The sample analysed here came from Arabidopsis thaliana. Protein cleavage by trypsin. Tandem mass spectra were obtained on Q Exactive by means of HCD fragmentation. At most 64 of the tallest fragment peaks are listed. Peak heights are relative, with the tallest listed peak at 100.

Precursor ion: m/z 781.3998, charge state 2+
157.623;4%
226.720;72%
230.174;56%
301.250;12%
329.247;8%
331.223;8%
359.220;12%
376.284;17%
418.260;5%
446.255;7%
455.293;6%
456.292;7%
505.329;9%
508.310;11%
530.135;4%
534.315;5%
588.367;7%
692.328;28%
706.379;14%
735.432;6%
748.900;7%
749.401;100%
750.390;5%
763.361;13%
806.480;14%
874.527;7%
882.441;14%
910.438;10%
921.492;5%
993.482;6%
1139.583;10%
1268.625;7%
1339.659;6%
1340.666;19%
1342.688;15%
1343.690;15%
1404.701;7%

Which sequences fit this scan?
[+229.1629]-ESMDAFM[+15.9949]EK[+229.1629]
Match probability: 99%

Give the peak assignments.
m/z 749.401: prec-CH4SO++
m/z 230.174: whole tag
m/z 692.328: b_4
m/z 376.284: y_1
m/z 882.441: a_6
m/z 806.480: y_5-CH4SO
m/z 763.361: b_5
m/z 359.220: b_1
m/z 910.438: b_6
m/z 1139.583: y_8-CH4SO
m/z 505.329: y_2
m/z 331.223: a_1
m/z 588.367: y_3-CH4SO
m/z 446.255: b_2
m/z 735.432: y_4-CH4SO
m/z 993.482: b_7-CH4SO
m/z 418.260: a_2